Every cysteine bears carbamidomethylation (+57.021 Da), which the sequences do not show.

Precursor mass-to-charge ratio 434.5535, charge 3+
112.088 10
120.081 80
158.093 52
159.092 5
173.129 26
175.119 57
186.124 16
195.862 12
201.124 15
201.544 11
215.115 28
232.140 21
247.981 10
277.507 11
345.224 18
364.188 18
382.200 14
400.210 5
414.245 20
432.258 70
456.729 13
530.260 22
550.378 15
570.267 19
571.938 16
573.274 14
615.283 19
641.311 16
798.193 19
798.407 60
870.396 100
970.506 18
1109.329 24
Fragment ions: [(112.088, "immonium R-NH3"), (120.081, "immonium F"), (158.093, "y1-NH3"), (173.129, "SL-CO internal"), (175.119, "y1"), (201.124, "SL internal"), (215.115, "y2-NH3"), (232.140, "y2"), (345.224, "y3"), (414.245, "y4-H2O"), (432.258, "y4"), (456.729, "y8++"), (530.260, "y9++"), (870.396, "b7")]
Putative peptide: LEFTLIDSLGR with a calcium ion in place of two protons (+37.947 Da) (unlocalised) [90%]
Source protein: Threonine--tRNA ligase (thrS, A0A0B7GZ01); Location: 408-418

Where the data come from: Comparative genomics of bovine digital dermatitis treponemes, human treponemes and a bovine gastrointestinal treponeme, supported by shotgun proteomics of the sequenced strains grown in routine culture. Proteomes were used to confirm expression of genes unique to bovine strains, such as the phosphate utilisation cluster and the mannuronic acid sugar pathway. Sample details: material: cell pellet. Proteolysis: trypsin. The data come from Q Exactive.